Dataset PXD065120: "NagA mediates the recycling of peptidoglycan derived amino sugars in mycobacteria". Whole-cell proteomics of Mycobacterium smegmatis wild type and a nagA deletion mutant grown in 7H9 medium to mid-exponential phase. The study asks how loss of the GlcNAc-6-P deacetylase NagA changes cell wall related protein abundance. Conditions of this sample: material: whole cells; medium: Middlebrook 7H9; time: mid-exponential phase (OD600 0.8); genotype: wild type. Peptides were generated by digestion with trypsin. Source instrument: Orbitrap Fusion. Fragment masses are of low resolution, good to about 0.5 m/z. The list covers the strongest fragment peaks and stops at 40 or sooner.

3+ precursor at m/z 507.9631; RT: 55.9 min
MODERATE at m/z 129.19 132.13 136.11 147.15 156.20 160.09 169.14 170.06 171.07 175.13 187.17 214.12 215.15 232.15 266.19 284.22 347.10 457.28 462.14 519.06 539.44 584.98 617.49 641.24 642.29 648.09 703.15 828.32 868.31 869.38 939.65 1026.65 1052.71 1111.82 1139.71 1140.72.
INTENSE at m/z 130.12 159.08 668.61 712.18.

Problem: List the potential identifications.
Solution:
1. VSAVERDLIAALHK [0.99]

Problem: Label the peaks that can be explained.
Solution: 159.08 = a2, 712.18 = y13²⁺, 668.61 = y12²⁺, 284.22 = y2, 642.29 = b6, 187.17 = b2, 266.19 = y2-H2O, 129.19 = y1-H2O, 147.15 = y1, 539.44 = y5, 169.14 = b2-H2O, 703.15 = y13-H2O²⁺, 519.06 = y9²⁺ or b10-H2O²⁺

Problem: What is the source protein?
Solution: Tetratricopeptide TPR_2 (MSMEI_3492, I7FER1), residues 122 to 135; it is shared, with other genes numbering 1.